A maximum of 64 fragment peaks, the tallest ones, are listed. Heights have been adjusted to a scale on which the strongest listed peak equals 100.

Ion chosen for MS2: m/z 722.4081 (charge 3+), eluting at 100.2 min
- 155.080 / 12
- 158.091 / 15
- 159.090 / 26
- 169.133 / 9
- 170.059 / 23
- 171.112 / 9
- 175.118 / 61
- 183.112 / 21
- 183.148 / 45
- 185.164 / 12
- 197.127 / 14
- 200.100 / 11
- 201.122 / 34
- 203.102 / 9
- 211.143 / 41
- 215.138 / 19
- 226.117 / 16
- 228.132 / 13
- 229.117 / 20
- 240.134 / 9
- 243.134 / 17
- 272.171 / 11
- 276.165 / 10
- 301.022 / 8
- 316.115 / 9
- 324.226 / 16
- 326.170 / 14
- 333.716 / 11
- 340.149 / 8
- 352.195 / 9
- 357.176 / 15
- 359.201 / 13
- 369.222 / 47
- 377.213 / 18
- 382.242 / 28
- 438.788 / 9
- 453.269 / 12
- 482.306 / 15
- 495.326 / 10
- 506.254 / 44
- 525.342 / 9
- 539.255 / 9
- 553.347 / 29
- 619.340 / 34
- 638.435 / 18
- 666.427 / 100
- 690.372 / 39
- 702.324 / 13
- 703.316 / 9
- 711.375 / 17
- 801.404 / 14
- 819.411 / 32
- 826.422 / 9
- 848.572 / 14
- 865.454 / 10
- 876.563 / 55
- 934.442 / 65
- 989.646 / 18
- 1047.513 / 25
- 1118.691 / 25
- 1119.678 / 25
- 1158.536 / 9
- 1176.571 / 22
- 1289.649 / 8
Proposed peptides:
1. RIPSVLPLLELDEAIETTR (99%)
Modifications: none | Molecular formula: C96H165N25O31 | Precursor error: -3.6 ppm | Backbone bonds with an ion: 14 of 18 | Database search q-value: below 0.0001 | Species: Nitrospira moscoviensis | Order not shown by the fragments: R1-V5
Interpreted peaks: b6 at 666.427 | y8 at 934.442 | y1 at 175.118 | b8 at 876.563 | internal-IP-CO at 183.148 | y4 at 506.254 | internal-IP at 211.143 | y6 at 690.372 | y5 at 619.340 | internal-LD-CO at 201.122 | y7 at 819.411 | b5 at 553.347 | b7++ at 382.242 | y9 at 1047.513 | b10 at 1118.691 | y10 at 1176.571 | internal-LD at 229.117 | internal-LE-CO at 215.138 | b9 at 989.646 | a6 at 638.435 | y3 at 377.213 | internal-LE at 243.134 | internal-LPL at 324.226 | y1-NH3 at 158.091 | y7-H2O at 801.404 | a8 at 848.572 | y3-H2O at 359.201 | internal-PLLE at 453.269 | b6++ at 333.716 | b9++ at 495.326 | y2 at 276.165 | b8++ at 438.788 | internal-TT at 203.102 | internal-DEA at 316.115 | y11 at 1289.649

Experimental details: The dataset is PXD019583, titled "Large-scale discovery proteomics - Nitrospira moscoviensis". Sample organism: Nitrospira moscoviensis. Deep discovery proteomics of the nitrite-oxidizing bacterium Nitrospira moscoviensis grown on nitrite in a membrane bioreactor, to confirm expression of a genome-scale metabolic model. A soluble/whole-cell protein digest was split into 8 high pH reversed-phase fractions, and a membrane protein fraction was digested with five protease schemes; each was injected in duplicate. The sample: run type: fraction series; strain: M-1; genome: NZ_CP011801.1; material: cells; medium: NOB mineral salts medium with nitrite; setting: membrane bioreactor, steady state; extract: soluble protein fraction, high pH reversed-phase fractionated; fraction: high pH fraction 6. Cleavage enzyme: trypsin. Measured on Q Exactive.